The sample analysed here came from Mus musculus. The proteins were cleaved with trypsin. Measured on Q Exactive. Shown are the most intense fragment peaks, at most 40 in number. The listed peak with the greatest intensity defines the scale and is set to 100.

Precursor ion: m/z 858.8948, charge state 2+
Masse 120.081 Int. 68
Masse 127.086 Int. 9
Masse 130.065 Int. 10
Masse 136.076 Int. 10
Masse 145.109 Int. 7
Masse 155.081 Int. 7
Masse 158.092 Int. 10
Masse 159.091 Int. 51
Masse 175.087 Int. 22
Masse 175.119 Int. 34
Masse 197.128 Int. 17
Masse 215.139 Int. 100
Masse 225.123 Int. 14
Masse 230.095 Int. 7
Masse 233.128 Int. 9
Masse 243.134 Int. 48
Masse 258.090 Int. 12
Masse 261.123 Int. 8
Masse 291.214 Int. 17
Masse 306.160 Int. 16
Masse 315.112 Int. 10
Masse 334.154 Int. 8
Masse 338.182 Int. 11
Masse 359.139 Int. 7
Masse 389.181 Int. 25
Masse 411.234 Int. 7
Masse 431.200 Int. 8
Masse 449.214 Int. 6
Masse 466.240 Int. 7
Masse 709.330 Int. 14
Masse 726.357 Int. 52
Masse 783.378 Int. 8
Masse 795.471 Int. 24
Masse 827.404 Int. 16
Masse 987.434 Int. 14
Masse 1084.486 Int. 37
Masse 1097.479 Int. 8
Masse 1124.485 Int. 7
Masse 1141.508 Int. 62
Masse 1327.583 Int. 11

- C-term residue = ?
  Residue: arginine (R).

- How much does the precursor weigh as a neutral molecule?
  1715.775 Da, which is the difference m/z − 1.00728 multiplied by 2.

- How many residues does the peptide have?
  Length: 13 residues.

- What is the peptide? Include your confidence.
  EIFWGPC(cam)TPYQYR
How sure: near certain

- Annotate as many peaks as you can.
  215.139,a2+
120.081,imm F
1141.508,y9+
726.357,y5+
159.091,imm W
243.134,b2+
1084.486,y8+
175.119,y1+
389.181,internal PYQ
827.404,y6+
306.160,internal FW-CO
225.123,b2-H2O+
709.330,y5-NH3+
987.434,y7+
258.090,internal PC(cam)
1327.583,y10+
338.182,y2+
158.092,y1-NH3+
315.112,internal GPC(cam)
136.076,imm Y
233.128,internal PY-CO
127.086,internal GP-CO
261.123,internal PY
334.154,internal FW
359.139,internal PC(cam)T
230.095,internal PC(cam)-CO
466.240,y3+
1124.485,y9-NH3+
155.081,internal GP
449.214,y3-NH3+

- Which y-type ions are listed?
  y1, y2, y3, y5, y6, y7, y8, y9 and y10.